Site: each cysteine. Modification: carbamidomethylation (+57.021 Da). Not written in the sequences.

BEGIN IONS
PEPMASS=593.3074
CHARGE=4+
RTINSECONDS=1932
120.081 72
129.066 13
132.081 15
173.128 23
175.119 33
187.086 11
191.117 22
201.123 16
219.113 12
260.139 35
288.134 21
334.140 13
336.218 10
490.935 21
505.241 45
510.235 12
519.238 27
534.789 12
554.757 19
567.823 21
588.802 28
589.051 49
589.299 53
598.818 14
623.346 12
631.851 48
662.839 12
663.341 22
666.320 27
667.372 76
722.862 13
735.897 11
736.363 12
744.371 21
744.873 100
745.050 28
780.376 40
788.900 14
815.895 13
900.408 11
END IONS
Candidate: HFREWGSHAQTFQVQSIRR
P(correct): 0.90
Mods: none
Calculated mass: 2369.1890 Da
Mass error: +4.9 ppm
Backbone bonds with an ion: 6 of 18
Organism: Bos taurus
Precursor neutral mass: 2369.200 Da
Residues whose order the peaks leave open: F2-S7, T11-R18
Assigned peaks: 667.372 = y11++; 120.081 = imm. F; 589.299 = precursor-NH3++++ M+1; 589.051 = precursor-NH3++++; 631.851 = y10++; 505.241 = internal-QTFQ; 175.119 = y1; 745.050 = y18+++; 588.802 = precursor-H2O++++; 519.238 = b8++; 173.128 = internal-SI-CO; 567.823 = y9++; 490.935 = y12+++; 554.757 = b9++; 201.123 = internal-SI; 510.235 = b8-H2O++; 735.897 = y12++; 900.408 = b7

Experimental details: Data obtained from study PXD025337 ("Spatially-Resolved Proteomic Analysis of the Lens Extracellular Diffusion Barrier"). Sample: Bos taurus. Experimental condition: material: lens cortex (laser capture microdissected). Cleaved with trypsin. Recorded with HCD fragmentation (instrument: Q Exactive Plus).